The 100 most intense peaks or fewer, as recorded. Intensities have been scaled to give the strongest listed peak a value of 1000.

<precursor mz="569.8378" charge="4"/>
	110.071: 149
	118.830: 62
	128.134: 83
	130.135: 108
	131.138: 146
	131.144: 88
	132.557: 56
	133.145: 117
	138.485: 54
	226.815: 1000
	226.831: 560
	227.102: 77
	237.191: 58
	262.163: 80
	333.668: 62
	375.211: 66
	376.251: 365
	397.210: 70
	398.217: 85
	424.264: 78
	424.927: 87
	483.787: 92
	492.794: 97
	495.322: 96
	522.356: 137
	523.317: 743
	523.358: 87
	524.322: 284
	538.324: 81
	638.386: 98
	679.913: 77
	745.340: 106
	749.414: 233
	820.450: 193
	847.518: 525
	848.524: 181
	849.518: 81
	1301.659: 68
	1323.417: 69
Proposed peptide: [TMTpro]-AFPEAVLFIHPLDAK[TMTpro]
Reliability: 99%
Modified residues: a TMTpro tag on the N-terminus and a TMTpro tag on K15
Chemical formula: C97[13C]14H172N20[15N]4O26
Calculated monoisotopic mass: 2275.3226 Da
Precursor error: -0.2 ppm
Share of listed intensity explained: 60%
Bond coverage: 7 of 14
Observed mass: 2275.322 Da
Residues the ladder does not order: P3-E4, V6-I9, P11-D13, A14-K15
Explained peaks: 110.071 (imm H); 128.134 (tag reporter); 130.135 (tag reporter); 131.138 (tag reporter); 131.144 (tag reporter); 133.145 (tag reporter); 227.102 (int PE); 376.251 (b1); 397.210 (int PEAV); 398.217 (int FIH); 424.264 (y5^2+); 483.787 (y6-H2O^2+); 492.794 (y6^2+); 495.322 (a2); 522.356 (y2); 523.317 (b2); 523.358 (y2 13C); 524.322 (b2 13C); 749.414 (b4); 820.450 (b5); 847.518 (y5); 848.524 (y5 13C)

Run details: The proteins underwent trypsin digestion. The instrument was Orbitrap Fusion Lumos.